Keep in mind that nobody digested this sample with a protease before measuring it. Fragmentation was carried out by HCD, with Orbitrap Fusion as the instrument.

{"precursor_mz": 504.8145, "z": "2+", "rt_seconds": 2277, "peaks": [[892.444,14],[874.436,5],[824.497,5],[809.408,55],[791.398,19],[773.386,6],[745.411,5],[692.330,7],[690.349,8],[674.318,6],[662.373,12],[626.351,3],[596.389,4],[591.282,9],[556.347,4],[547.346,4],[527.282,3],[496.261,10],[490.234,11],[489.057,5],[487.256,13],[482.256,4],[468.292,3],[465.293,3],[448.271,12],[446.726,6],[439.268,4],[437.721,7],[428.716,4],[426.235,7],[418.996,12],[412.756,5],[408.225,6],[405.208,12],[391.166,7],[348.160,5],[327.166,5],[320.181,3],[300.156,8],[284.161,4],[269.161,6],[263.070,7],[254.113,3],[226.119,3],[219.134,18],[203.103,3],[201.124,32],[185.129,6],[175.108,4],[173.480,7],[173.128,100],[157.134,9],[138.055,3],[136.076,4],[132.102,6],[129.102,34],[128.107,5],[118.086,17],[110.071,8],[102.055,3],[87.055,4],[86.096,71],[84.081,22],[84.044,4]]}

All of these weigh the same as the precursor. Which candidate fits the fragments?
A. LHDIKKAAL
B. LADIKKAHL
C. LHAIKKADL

B - LADIKKAHL.

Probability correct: 99%
Explained peaks: 86.096 [immonium L/I], 84.081 [immonium K-NH3], 448.271 [y(8) 2+], 157.134 [a(2)], 110.071 [immonium H], 300.156 [b(3)], 269.161 [y(2)], 132.102 [y(1)], 185.129 [b(2)], 412.756 [y(7) 2+], 824.497 [y(7)], 596.389 [y(5)], 439.268 [b(8) 2+], 465.293 [internal KKAH], 468.292 [y(4)]
Likely interfering peptide: SIM[+15.9949]DKVTTV (2+, m/z 505.27): 118.086 [y(1)], 201.124 [b(2)], 219.134 [y(2)], 320.181 [y(3)], 348.160 [b(3)], 547.346 [y(5)], 591.282 [b(5)], 662.373 [y(6)], 690.349 [b(6)], 791.398 [b(7)], 809.408 [y(7)], 892.444 [b(8)]